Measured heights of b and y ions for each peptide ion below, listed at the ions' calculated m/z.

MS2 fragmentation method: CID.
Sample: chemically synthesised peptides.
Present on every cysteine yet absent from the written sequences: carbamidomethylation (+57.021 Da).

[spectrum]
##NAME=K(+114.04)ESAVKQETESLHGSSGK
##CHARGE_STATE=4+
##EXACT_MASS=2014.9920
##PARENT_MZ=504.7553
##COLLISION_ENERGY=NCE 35
    m/z (Th)    Abundance   Annotation
======================================
     258.136            4         y8^3
     286.643           18         y6^2
     291.166            1           y3
     315.166            6         b5^2
     334.833            1        y10^3
     343.185            2         y7^2
     372.188            8           b2
     378.198            5           y4
     379.214            2         b6^2
     386.701           30         y8^2
     415.542            2        b10^3
     420.534           14        y12^3
     435.220           32           y5
     443.243            6         b7^2
     444.553            5        b11^3
     451.222            4         y9^2
     459.220            4           b3
     463.232           24        y13^3
     482.247           12        b12^3
     496.255           34        y14^3
     519.934            6        y15^3
     527.934           14        b13^3
     530.257            4           b4
     546.941            3        b14^3
     548.944          100        y16^3
     566.267           20        y11^2
     572.279           21           y6
     575.952            1        b15^3
     591.959           16        y17^3
     604.962            4        b16^3
     622.810           17        b10^2
     623.969            9        b17^3
     629.325           59           b5
     630.297           41        y12^2
     666.326            6        b11^2
     685.363            5           y7
     694.344            8        y13^2
     722.868            7        b12^2
     743.878            2        y14^2
     757.420            9           b6
     772.395            7           y8
     822.913            7        y16^2
     887.434            8        y17^2
     901.437            1           y9
    1002.485            2          y10

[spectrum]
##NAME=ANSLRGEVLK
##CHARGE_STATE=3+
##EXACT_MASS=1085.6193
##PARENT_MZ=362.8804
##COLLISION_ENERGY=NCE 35
    m/z (Th)    Abundance   Annotation
======================================
     147.113            1           y1
     186.087           11           b2
     271.656            1         b5^2
     273.119            2           b3
     351.219           77         y6^2
     407.761            9         y7^2
     451.277          100         y8^2
     508.298           13         y9^2
     545.329            2           y5

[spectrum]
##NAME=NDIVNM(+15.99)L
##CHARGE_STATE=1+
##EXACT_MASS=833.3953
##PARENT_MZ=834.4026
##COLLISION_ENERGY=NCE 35
    m/z (Th)    Abundance   Annotation
======================================
     279.137            9           y2
     343.161           21           b3
     393.180           78           y3
     442.230           13           b4
     492.249           52           y4
     556.273           21           b5
     605.333           26           y5
     703.308          100           b6
     720.360            6           y6

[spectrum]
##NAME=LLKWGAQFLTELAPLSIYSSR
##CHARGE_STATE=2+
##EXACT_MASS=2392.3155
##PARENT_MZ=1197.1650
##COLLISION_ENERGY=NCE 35
    m/z (Th)    Abundance   Annotation
======================================
     512.246            6           y4
     541.350            5           b4
     598.371            1           b5
     625.330            4           y5
     669.408            3           b6
     712.362            7           y6
     797.467            5           b7
     825.446            2           y7
     922.499          100           y8
     926.994            2        y17^2
     944.535            7           b8
     993.536           47           y9
    1020.033            4        y18^2
    1057.619           11           b9
    1084.081           25        y19^2
    1106.620           30          y10
    1140.623            5        y20^2
    1158.667            8          b10
    1235.663           20          y11
    1287.710           14          b11
    1336.711           38          y12
    1400.794           24          b12
    1449.795           26          y13
    1471.831           52          b13
    1596.863           26          y14
    1681.968            6          b15
    1724.922           12          y15
    1769.000            3          b16
    1795.959            7          y16
    1852.980           23          y17
    1882.084            8          b17

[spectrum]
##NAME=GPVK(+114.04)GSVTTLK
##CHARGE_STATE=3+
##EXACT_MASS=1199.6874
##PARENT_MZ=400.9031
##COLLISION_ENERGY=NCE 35
    m/z (Th)    Abundance   Annotation
======================================
     147.113            6           y1
     155.081            6           b2
     231.650           14         y4^2
     248.648           14         b4^2
     254.150           11           b3
     260.197            9           y2
     277.158            6         b5^2
     281.184            6         y5^2
     320.674           10         b6^2
     324.700           10         y6^2
     353.211            8         y7^2
     361.245           50           y3
     370.208           41         b7^2
     420.732            4         b8^2
     462.292          100           y4
     471.256            8         b9^2
     474.280           24         y8^2
     496.288           10           b4
     523.814           24         y9^2
     527.798           10        b10^2
     553.309            6           b5
     561.361           50           y5
     572.340            8        y10^2
     640.341            5           b6
     648.393            5           y6
     705.414            6           y7
     739.410            6           b7

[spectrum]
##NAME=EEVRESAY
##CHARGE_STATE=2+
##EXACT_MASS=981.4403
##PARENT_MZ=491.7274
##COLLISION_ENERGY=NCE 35
    m/z (Th)    Abundance   Annotation
======================================
     182.081          100           y1
     253.118           27           y2
     259.092            4           b2
     340.150           12           y3
     401.190            8         b7^2
     469.193           10           y4
     625.294           31           y5
     724.362           10           y6
     730.337            6           b6
     801.374           35           b7

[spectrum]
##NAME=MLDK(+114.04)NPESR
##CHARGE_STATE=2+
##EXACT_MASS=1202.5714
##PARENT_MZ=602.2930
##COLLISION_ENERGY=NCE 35
    m/z (Th)    Abundance   Annotation
======================================
     175.119            7           y1
     244.627            2         y4^2
     245.132           12           b2
     262.151           32           y2
     358.673            2         b5^2
     360.159           13           b3
     391.194            5           y3
     407.200            4         b6^2
     422.717           10         y6^2
     471.721           11         b7^2
     480.231           76         y7^2
     488.246          100           y4
     536.773           64         y8^2
     716.340           36           b5
     813.392            3           b6
     844.427           20           y6
     942.435           22           b7
     959.454           45           y7
    1029.467            3           b8
    1072.538            4           y8

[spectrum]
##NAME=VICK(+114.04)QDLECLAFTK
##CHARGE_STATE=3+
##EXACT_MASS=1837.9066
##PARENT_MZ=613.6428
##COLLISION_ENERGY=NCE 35
    m/z (Th)    Abundance   Annotation
======================================
     213.160            4           b2
     248.160            1           y2
     370.194            2         y6^2
     373.190            3           b3
     395.229            4           y3
     429.711            1         b6^2
     466.266            4           y4
     486.253            3         b7^2
     491.257            3         y8^2
     550.774            3         b8^2
     579.350            5           y5
     630.789            1         b9^2
     687.331            1        b10^2
     722.850            3        b11^2
     733.869            7        y11^2
     739.381            8           y6
     743.387            1           b5
     796.384            2        b12^2
     813.884          100        y12^2
     846.908            1        b13^2
     858.414            2           b6
     868.423            6           y7
     870.426            6        y13^2
     981.507            1           y8

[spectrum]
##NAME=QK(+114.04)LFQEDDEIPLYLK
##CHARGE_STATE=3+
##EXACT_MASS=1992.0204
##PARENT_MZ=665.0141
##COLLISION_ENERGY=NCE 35
    m/z (Th)    Abundance   Annotation
======================================
     242.648            6         b3^2
     260.197            4           y2
     316.182            2         b4^2
     317.202            7         y5^2
     371.204            5           b2
     373.744            5         y6^2
     380.211            1         b5^2
     423.260            6           y3
     438.265            1         y7^2
     444.732            5         b6^2
     484.288            6           b3
     495.779            3         y8^2
     502.246            8         b7^2
     536.344            5           y4
     553.292            5         y9^2
     559.759           13         b8^2
     617.814            4        y10^2
     624.281           21         b9^2
     631.356           10           b4
     633.397          100           y5
     680.823           15        b10^2
     681.843           13        y11^2
     729.349            4        b11^2
     746.481           19           y6
     755.377            3        y12^2
     759.415            4           b5
     785.891            9        b12^2
     811.919            5        y13^2
     867.423           12        b13^2
     875.524           16           y7
     888.457            5           b6
     923.965            4        b14^2
     932.988            3        y14^2
     990.551            7           y8
    1003.484            3           b7
    1105.578            5           y9
    1118.511            1           b8
    1234.620            2          y10
    1247.554            2           b9
    1360.638            1          b10